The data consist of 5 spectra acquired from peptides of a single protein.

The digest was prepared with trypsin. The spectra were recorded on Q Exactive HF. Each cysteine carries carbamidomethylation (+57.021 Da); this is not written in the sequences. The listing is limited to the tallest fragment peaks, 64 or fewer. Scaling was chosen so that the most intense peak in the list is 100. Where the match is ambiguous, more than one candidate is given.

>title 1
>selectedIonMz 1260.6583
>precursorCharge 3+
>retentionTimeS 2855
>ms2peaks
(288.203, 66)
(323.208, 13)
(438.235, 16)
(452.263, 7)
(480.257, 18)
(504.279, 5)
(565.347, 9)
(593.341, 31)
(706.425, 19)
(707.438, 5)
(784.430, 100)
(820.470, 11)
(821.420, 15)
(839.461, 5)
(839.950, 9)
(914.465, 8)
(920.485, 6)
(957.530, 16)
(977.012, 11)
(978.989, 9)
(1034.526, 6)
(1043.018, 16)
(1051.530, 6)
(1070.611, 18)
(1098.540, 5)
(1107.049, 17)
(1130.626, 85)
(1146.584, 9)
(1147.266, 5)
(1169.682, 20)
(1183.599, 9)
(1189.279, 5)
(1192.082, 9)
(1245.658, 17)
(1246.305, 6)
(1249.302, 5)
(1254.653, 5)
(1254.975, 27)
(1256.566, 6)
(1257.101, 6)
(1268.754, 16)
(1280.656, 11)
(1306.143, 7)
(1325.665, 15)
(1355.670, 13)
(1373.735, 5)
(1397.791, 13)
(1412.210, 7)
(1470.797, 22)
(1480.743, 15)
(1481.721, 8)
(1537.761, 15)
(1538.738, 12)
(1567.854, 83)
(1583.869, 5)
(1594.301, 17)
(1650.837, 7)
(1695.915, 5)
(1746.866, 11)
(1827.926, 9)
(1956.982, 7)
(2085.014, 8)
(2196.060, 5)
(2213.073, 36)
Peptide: TLQHLINHIVVEGEEDEQQPPKDPLVSMVTDLR (confidence 0.99)
Fragment ions:
784.430 → y14²⁺
1130.626 → y10
1567.854 → y14
288.203 → y2
2213.073 → b19
593.341 → b5
1254.975 → precursor-NH3³⁺
1470.797 → y13
1169.682 → b10
706.425 → b6
1070.611 → b9
480.257 → b4
1245.658 → y11
1594.301 → y28²⁺
1107.049 → b19²⁺
1268.754 → b11
1043.018 → b18²⁺
438.235 → int. PPKD
957.530 → b8
1325.665 → b23²⁺
1537.761 → y27²⁺
821.420 → y7
1480.743 → y26²⁺
1355.670 → y24²⁺
1397.791 → b12
323.208 → int. PPK
820.470 → b7
1746.866 → b31²⁺
977.012 → y17²⁺
978.989 → b17²⁺
565.347 → a5
1827.926 → b16
1192.082 → y21²⁺
839.950 → y15-NH3²⁺
1146.584 → y30³⁺
2085.014 → b18
914.465 → b16²⁺
1650.837 → y29²⁺
452.263 → a4
1306.143 → y23²⁺
1412.210 → y25²⁺
1956.982 → b17
1034.526 → y18²⁺
920.485 → y8
504.279 → y4
1098.540 → b19-NH3²⁺
2196.060 → b19-NH3
839.461 → y15-H2O²⁺
1583.869 → b14
1695.915 → y15
1254.653 → precursor-H2O³⁺
1189.279 → y31³⁺

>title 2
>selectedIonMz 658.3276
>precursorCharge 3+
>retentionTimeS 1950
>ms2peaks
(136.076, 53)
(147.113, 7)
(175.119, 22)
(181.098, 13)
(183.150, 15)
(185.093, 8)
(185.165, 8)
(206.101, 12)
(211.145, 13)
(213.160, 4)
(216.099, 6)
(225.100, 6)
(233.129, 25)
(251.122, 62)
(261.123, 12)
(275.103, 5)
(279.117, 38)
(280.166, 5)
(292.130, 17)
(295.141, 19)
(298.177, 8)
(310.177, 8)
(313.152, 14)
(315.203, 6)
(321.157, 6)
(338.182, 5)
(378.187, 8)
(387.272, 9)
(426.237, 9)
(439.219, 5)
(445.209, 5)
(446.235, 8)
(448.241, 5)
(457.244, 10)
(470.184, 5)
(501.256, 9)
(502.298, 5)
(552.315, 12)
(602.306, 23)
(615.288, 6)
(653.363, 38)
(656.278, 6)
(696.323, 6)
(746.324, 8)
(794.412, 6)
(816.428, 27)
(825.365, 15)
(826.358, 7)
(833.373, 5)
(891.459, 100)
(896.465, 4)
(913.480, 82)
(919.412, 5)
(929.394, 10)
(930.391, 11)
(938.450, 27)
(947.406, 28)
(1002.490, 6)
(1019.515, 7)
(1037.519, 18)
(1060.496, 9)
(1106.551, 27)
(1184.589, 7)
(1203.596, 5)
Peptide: YQVSHMSNIPYTTIYR (confidence 0.99)
Fragment ions:
913.480 → y7
136.076 → imm Y
653.363 → y5
947.406 → b8
816.428 → y6
175.119 → y1
292.130 → b2
552.315 → y4
930.391 → b8-H2O 13C
457.244 → y7²⁺
929.394 → b8-H2O
1060.496 → b9
746.324 → b6
615.288 → b5
321.157 → y2-NH3
448.241 → y7-H2O²⁺
338.182 → y2
275.103 → b2-NH3
919.412 → a8
470.184 → int. HMSN

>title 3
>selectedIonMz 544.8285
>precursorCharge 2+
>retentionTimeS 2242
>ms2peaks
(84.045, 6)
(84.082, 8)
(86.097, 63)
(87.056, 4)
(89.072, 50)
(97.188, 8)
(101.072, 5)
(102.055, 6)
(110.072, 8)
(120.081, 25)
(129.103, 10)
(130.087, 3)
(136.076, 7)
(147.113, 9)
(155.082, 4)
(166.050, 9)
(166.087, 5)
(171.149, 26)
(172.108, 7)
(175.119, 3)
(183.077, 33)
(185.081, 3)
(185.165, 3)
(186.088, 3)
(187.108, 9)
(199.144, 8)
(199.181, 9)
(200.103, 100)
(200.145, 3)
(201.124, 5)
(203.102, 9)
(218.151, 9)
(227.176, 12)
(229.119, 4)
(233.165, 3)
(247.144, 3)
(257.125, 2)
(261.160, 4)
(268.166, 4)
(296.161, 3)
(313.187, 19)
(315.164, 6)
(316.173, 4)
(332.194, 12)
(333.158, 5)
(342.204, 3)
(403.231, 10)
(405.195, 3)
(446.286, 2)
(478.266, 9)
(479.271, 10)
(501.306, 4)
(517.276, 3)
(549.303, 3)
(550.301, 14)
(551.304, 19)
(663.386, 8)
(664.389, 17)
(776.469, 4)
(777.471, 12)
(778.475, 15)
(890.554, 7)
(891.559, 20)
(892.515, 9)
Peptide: AQLLIFANAK (confidence 0.99)
Fragment ions:
200.103 → b2
86.097 → imm L/I
183.077 → b2-NH3
120.081 → imm F
313.187 → b3
550.301 → y5
227.176 → int. LL
332.194 → y3
129.103 → y1-H2O
403.231 → y4
199.181 → int. LL-CO
218.151 → y2
147.113 → y1
663.386 → y6
84.082 → imm K-NH3
172.108 → a2
315.164 → y3-NH3
84.045 → imm Q-NH3
201.124 → y2-NH3
333.158 → int. FAN
101.072 → imm Q
776.469 → y7
261.160 → int. IF
87.056 → imm N
186.088 → int. AN
296.161 → b3-NH3
233.165 → int. IF-CO
130.087 → y1-NH3
257.125 → int. ANA

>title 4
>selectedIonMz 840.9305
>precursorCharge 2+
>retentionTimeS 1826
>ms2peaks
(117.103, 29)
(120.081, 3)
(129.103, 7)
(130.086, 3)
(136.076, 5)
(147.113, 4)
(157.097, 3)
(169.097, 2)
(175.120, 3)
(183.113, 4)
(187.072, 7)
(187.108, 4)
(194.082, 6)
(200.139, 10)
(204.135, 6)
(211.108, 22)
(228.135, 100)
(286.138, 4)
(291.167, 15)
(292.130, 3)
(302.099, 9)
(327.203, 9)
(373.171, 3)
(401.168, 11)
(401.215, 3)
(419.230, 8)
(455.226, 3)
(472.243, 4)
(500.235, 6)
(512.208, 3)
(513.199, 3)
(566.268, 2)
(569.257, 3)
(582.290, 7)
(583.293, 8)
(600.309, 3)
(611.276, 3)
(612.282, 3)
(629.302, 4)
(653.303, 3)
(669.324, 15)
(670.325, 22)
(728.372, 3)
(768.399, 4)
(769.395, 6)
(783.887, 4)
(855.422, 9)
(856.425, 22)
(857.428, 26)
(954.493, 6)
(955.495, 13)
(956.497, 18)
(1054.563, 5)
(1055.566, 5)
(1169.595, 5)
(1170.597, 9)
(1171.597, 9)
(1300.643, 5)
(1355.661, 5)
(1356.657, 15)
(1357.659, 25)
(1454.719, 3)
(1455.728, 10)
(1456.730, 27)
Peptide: VQVGEDVVSVSYQSGK (confidence 0.99)
Fragment ions:
228.135 → b2
211.108 → b2-NH3
669.324 → y6
291.167 → y3
401.168 → int. VGED
200.139 → a2
327.203 → b3
302.099 → int. GED
855.422 → y8
419.230 → y4
129.103 → y1-H2O
582.290 → y5
204.135 → y2
954.493 → y9
136.076 → imm Y
147.113 → y1
187.108 → y2-NH3
286.138 → int. VGE
768.399 → y7
130.086 → y1-NH3
611.276 → b6-NH3
401.215 → y4-H2O

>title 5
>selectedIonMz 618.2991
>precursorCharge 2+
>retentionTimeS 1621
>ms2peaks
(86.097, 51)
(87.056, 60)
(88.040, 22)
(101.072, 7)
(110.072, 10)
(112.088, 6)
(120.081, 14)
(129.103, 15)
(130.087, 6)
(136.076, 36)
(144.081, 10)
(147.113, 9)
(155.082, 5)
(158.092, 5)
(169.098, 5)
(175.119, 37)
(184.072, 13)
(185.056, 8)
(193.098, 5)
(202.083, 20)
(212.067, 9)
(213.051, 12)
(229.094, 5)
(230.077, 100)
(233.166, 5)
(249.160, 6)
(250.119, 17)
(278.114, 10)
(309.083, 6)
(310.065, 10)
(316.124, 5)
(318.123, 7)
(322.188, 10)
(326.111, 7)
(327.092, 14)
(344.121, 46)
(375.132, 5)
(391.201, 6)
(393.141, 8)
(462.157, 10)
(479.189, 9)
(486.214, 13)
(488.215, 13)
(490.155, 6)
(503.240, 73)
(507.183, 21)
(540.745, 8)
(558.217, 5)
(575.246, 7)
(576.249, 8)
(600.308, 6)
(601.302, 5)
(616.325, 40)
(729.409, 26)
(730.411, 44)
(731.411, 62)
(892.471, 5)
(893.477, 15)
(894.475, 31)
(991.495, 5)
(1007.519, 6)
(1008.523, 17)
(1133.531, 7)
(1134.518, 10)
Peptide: NDNYILPACR (confidence 0.99)
Fragment ions:
230.077 → b2
503.240 → y4
87.056 → a1
86.097 → imm L/I
344.121 → b3
616.325 → y5
175.119 → y1
136.076 → imm Y
729.409 → y6
88.040 → imm D
507.183 → b4
202.083 → a2
250.119 → int. NY-CO
327.092 → b3-NH3
486.214 → y4-NH3
213.051 → b2-NH3
278.114 → int. NY
479.189 → a4
212.067 → b2-H2O
393.141 → int. DNY
326.111 → b3-H2O
318.123 → y2-NH3
112.088 → imm R-NH3
490.155 → b4-NH3
391.201 → int. NYI
158.092 → y1-NH3
169.098 → int. PA
892.471 → y7
316.124 → a3

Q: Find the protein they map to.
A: Vitellogenin B (A0A4Y5R7W2, Locusta migratoria).

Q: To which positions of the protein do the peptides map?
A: TLQHLINHIVVEGEEDEQQPPKDPLVSMVTDLR (375-407), YQVSHMSNIPYTTIYR (582-597), AQLLIFANAK (829-838), NDNYILPACR (924-933), VQVGEDVVSVSYQSGK (1117-1132).

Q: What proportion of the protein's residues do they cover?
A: Covered residues: 85/1371 (6%).